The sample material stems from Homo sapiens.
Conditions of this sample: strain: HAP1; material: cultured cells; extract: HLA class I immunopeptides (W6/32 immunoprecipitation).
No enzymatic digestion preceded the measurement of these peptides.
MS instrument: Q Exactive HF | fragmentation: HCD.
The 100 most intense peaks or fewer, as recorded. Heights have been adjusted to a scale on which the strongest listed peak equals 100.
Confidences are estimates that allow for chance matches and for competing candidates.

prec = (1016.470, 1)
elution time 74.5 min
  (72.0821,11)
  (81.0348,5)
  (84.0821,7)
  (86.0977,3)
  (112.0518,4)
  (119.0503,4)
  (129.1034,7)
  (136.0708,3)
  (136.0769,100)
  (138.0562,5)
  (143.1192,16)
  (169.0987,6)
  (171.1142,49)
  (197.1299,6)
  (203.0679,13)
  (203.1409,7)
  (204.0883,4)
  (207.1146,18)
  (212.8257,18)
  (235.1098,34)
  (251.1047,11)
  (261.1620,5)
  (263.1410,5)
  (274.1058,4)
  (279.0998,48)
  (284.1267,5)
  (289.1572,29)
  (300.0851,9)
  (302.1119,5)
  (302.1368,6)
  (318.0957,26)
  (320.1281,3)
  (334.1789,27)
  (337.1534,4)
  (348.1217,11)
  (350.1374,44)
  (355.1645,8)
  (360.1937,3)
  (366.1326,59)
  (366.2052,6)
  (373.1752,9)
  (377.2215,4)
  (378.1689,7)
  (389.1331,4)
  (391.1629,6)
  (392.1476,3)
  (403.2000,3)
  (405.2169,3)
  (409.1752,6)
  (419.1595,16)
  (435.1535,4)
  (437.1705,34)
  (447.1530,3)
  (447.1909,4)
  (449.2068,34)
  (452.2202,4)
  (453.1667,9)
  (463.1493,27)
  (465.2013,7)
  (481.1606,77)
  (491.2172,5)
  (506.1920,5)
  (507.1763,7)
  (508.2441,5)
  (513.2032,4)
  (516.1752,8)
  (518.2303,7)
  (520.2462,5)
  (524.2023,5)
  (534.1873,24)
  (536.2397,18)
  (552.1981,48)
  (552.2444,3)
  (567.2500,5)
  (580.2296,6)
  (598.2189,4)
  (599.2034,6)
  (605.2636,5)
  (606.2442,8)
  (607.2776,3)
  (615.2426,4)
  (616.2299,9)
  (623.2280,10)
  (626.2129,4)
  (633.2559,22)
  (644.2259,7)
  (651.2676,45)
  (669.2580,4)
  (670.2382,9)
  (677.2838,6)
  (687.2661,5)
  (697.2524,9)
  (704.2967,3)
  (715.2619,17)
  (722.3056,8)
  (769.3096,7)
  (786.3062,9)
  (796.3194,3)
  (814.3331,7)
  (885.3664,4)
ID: VAYDSDYAL
Chance of being right: 0.99
PTMs: none
Elemental formula: C46H65N9O17
Share of listed intensity explained: 49%
Backbone bonds with an ion: 7 of 8
Species: Homo sapiens
Measured neutral mass: 1015.463 Da
Order taken from the database: V1-A2
Labelled peaks: immonium V = 72.0821, immonium L/I = 86.0977, immonium Y = 136.0769, a2 = 143.1192, b2 = 171.1142, y2 = 203.1409, internal DSD-H2O = 300.0851, internal DSD = 318.0957, b3 = 334.1789, internal YDS-H2O = 348.1217, internal AYD = 350.1374, internal YDS = 366.1326, y3 = 366.2052, internal AYDS = 437.1705, b4 = 449.2068, internal YDSD = 481.1606, a5 = 508.2441, b5-H2O = 518.2303, b5 = 536.2397, b6-H2O = 633.2559, b6 = 651.2676, b7-H2O = 796.3194, b7 = 814.3331, b8 = 885.3664